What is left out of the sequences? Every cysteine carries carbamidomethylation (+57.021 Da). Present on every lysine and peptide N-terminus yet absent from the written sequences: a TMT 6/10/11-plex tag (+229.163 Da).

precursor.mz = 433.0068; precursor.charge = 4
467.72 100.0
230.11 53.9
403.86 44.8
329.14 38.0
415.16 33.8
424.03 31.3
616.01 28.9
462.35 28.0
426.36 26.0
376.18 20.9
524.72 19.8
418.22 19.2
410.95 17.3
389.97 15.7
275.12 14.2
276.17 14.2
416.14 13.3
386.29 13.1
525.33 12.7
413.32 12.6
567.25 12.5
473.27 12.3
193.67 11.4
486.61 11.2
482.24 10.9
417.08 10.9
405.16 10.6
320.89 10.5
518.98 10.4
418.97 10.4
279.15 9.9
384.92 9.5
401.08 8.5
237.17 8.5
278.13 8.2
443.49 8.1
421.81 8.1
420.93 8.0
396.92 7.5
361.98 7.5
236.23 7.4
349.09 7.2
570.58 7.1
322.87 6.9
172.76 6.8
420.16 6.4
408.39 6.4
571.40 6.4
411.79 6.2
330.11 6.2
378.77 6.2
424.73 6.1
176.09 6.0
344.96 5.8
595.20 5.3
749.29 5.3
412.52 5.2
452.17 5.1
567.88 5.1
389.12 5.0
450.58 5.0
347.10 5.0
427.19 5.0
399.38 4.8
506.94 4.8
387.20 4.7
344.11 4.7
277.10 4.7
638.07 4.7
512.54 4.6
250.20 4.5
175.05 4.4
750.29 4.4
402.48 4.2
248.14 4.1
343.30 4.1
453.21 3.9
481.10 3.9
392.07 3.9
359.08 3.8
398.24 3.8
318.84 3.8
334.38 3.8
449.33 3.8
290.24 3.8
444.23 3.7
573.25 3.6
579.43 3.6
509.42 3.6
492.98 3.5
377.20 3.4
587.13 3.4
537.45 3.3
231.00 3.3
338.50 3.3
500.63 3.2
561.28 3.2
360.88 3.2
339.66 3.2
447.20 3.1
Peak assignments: 175.05 = y1; 193.67 = b1^2; 329.14 = y3; 386.29 = b1; 387.20 = b1 isotope; 403.86 = b5^2; 443.49 = b6-H2O^2; 444.23 = y4; 462.35 = y8^2; 467.72 = b10^3; 482.24 = b2-NH3; 518.98 = y9^2; 567.25 = y10^2; 573.25 = y5; 616.01 = y11^2
ID: RLPPLPPREDGPR
P(correct): 0.99
Also possible: none in contention
Calculated monoisotopic mass: 1727.9998 Da; Mass error: -1.0 ppm; Intensity explained: 31%; Bond coverage: 9 of 12; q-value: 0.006; Protein match: Protein CREG1 (Creg1, O88668); Position in protein: 45-57; Precursor neutral mass: 1727.998 Da

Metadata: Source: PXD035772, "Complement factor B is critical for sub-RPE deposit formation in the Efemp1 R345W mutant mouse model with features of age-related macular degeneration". Taxon: Mus musculus. Proteolysis: trypsin. Fragmentation was carried out by CID, with Orbitrap Fusion Lumos as the instrument. Fragment m/z values are accurate only to about 0.5.